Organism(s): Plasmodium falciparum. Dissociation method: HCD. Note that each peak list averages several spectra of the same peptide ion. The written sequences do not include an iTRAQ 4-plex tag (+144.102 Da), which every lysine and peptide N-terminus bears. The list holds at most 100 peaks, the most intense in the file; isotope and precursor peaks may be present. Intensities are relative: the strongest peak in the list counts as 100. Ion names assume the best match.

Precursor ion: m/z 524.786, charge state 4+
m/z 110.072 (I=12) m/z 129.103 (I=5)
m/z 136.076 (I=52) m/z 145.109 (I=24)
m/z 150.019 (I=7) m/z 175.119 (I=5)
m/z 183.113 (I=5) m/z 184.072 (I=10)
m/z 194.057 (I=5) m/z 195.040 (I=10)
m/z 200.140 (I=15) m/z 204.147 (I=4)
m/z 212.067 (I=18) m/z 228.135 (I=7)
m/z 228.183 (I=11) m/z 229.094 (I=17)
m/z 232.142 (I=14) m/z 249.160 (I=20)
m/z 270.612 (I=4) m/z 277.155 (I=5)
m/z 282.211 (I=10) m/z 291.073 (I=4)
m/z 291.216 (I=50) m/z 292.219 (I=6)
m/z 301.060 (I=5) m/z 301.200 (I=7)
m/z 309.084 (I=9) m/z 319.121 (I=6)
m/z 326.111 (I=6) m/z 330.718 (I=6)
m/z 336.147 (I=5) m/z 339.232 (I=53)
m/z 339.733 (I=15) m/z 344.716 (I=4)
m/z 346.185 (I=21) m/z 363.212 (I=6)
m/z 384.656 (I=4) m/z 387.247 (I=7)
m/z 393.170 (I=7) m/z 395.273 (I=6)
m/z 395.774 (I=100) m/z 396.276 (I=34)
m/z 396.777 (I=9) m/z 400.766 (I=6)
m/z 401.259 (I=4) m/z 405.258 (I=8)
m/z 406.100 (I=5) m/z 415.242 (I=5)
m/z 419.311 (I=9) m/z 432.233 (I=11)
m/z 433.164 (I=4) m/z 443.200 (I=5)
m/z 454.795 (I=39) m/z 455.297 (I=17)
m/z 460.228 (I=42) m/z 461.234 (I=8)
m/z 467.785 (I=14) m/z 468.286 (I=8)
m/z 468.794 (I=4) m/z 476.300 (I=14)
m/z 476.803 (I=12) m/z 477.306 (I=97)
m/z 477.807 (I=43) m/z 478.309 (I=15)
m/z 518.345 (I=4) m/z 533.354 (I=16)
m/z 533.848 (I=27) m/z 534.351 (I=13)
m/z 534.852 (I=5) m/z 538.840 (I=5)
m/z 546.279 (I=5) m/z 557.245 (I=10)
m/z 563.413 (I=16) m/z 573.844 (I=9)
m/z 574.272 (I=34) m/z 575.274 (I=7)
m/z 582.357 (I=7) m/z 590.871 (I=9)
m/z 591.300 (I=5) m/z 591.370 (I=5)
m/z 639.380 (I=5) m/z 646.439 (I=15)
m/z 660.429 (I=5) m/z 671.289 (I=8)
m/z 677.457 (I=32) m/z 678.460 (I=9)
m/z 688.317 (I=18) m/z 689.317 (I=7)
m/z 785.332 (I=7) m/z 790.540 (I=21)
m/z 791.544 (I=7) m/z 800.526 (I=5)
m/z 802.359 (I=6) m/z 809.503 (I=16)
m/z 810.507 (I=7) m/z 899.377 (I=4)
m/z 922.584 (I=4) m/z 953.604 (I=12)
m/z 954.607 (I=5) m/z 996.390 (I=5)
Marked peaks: 136.076 [imm(Y)], 145.109 [intact tag], 200.140 [int. NL-CO], 204.147 [a1+], 228.135 [int. NL], 229.094 [int. NN], 232.142 [b1+], 249.160 [int. LY-CO], 277.155 [int. LY], 282.211 [y2++], 291.216 [y1+], 292.219 [y1+ isotope], 330.718 [y3-NH3++], 339.232 [y3++], 339.733 [y3++ isotope], 346.185 [b2+], 387.247 [int. NK], 395.774 [y4++], 396.276 [y4++ isotope], 396.777 [y4++ 2nd isotope], 432.233 [a3+], 443.200 [b3-NH3+], 460.228 [b3+], 461.234 [b3+ isotope], 477.306 [y5++], 477.807 [y5++ isotope], 478.309 [y5++ 2nd isotope], 533.848 [y6++], 534.351 [y6++ isotope], 534.852 [y6++ 2nd isotope], 546.279 [a4+], 557.245 [b4-NH3+], 563.413 [y2+], 574.272 [b4+], 575.274 [b4+ isotope], 582.357 [y7-NH3++], 590.871 [y7++], 591.370 [y7++ isotope], 639.380 [y8-NH3++], 660.429 [y3-NH3+], 671.289 [b5-NH3+], 677.457 [y3+], 678.460 [y3+ isotope], 688.317 [b5+], 689.317 [b5+ isotope], 785.332 [b6-NH3+], 790.540 [y4+], 791.544 [y4+ isotope], 802.359 [b6+], 899.377 [b7-NH3+], 953.604 [y5+], 954.607 [y5+ isotope]
Peptide candidates: {"SNNNNNNNLYINKK": "near certain, 99%"}
Modified residues: only the fixed ones; Elemental formula: C80[13C]9H146N27[15N]3O28; Calculated mass: 2095.1136 Da; Explained intensity: 71%; Bonds covered: 13 of 13; Residues the ladder does not order: none